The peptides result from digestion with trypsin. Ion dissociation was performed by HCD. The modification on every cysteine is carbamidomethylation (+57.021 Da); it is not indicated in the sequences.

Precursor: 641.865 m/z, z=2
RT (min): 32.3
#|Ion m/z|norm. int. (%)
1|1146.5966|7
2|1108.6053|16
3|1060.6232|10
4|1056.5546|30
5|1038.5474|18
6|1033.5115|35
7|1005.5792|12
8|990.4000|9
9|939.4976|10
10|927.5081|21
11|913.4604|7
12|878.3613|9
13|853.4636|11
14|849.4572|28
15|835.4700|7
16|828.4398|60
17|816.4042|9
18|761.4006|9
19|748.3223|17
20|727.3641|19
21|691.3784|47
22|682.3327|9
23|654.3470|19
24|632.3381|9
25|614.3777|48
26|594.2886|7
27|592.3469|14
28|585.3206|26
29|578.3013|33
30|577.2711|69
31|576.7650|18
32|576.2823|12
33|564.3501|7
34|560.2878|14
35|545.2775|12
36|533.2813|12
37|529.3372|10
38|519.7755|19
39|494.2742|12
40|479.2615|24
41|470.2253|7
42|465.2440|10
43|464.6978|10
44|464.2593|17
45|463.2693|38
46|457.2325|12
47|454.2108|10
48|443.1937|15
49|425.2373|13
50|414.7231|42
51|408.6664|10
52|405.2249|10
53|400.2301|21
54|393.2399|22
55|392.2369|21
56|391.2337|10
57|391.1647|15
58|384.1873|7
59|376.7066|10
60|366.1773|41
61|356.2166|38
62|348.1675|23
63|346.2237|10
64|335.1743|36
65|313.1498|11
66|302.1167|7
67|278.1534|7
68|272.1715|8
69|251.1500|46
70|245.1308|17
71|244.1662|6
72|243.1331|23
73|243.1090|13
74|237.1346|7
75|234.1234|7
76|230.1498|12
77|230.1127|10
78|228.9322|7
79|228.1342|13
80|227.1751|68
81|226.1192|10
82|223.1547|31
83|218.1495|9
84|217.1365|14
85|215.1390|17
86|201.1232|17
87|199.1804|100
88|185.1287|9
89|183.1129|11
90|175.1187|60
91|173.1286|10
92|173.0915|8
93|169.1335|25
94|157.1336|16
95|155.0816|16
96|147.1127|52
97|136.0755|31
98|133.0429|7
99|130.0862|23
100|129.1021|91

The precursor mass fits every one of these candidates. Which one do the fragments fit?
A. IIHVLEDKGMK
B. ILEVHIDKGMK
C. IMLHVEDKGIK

Candidate B, ILEVHIDKGMK. Matched b and y fragment ions: 9 for A, 16 for B and 3 for C.

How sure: 99%
Peak labels:
  147.1127 y1
  278.1534 y2
  335.1743 y3
  463.2693 y4
  578.3013 y5
  691.3784 y6
  828.4398 y7
  414.7231 y7 2+
  927.5081 y8
  464.2593 y8 2+
  1056.5546 y9
  585.3206 y10 2+
  227.1751 b2
  356.2166 b3
  592.3469 b5
  1005.5792 b9
  129.1021 y1-H2O
  130.0862 y1-NH3
  560.2878 y5-H2O
  1038.5474 y9-H2O
  519.7755 y9-H2O 2+
  199.1804 a2
  564.3501 a5
  348.1675 int. EVH-H2O
  366.1773 int. EVH
  465.2440 int. VHID
  479.2615 int. LEVH
  494.2742 int. HIDK